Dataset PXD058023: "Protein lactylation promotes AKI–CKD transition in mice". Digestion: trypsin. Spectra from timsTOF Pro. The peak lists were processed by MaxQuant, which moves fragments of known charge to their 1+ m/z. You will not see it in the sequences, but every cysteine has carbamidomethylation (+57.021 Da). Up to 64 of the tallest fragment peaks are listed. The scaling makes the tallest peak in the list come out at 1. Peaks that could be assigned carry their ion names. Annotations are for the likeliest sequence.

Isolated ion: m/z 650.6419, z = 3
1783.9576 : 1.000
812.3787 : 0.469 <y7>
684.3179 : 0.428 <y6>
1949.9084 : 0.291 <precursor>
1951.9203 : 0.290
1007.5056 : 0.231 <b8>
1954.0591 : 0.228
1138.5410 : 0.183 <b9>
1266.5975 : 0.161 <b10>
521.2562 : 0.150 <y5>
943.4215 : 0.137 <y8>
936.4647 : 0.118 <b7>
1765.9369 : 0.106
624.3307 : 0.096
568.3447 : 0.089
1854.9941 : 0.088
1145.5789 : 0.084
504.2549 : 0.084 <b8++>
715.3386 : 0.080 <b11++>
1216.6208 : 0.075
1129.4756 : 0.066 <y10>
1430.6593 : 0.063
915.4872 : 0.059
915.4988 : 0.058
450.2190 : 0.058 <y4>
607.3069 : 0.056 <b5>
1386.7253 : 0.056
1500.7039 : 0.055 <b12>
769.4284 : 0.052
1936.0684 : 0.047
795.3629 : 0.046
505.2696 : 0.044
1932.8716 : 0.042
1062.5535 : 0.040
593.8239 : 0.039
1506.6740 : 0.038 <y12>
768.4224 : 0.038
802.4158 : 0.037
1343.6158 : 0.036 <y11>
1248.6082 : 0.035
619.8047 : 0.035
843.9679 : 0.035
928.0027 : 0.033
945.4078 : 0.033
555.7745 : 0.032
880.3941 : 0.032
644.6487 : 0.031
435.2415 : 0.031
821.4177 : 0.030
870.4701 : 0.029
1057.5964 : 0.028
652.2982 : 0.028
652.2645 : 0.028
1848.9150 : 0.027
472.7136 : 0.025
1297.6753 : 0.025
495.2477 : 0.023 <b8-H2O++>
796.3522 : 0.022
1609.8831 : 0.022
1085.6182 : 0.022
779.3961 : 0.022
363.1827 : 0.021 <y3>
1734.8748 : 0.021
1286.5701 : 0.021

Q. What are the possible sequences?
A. KDSLYK[hydroxyisobutyryl]DAMQYASESK
Posterior probability: 0.90
Next best: none in contention

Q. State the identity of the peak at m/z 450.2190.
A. Peak at m/z 450.2190, assigned y4: the last 4 residues (SESK), charge 1+.

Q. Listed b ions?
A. b5, b7, b8, b9, b10, b11 and b12.